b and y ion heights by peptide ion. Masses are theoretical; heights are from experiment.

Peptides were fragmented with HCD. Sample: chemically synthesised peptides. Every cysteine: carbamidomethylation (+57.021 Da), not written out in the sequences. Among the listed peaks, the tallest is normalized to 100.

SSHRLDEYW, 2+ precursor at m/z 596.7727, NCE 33
(175.071 3.0) <b2>
(205.097 46.0) <y1>
(312.130 2.0) <b3>
(348.675 20.0) <b6^2>
(368.160 17.0) <y2>
(413.196 45.0) <b7^2>
(468.231 10.0) <b4>
(494.728 12.0) <b8^2>
(509.741 5.0) <y7^2>
(553.257 1.0) <y8^2>
(581.315 4.0) <b5>
(696.342 37.0) <b6>
(825.385 100.0) <b7>
(881.415 9.0) <y6>
(988.448 46.0) <b8>
(1018.474 9.0) <y7>

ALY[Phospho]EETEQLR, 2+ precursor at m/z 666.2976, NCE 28
(175.119 11.0) <y1>
(185.128 25.0) <b2>
(288.203 8.0) <y2>
(416.262 13.0) <y3>
(428.158 36.0) <b3>
(545.304 14.0) <y4>
(557.201 11.0) <b4>
(574.237 3.0) <y8^2>
(630.779 26.0) <y9^2>
(646.352 33.0) <y5>
(686.243 5.0) <b5>
(775.394 33.0) <y6>
(904.437 46.0) <y7>
(1147.467 100.0) <y8>
(1157.476 1.0) <b9>

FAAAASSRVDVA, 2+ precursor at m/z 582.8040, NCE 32
(189.123 9.0) <y2>
(219.113 100.0) <b2>
(290.150 74.0) <b3>
(361.187 20.0) <b4>
(402.714 2.0) <y8^2>
(432.224 5.0) <b5>
(559.320 4.0) <y5>
(646.352 16.0) <y6>
(733.384 62.0) <y7>
(762.389 6.0) <b8>
(804.421 76.0) <y8>
(861.458 4.0) <b9>
(875.458 66.0) <y9>
(946.495 83.0) <y10>
(976.485 21.0) <b10>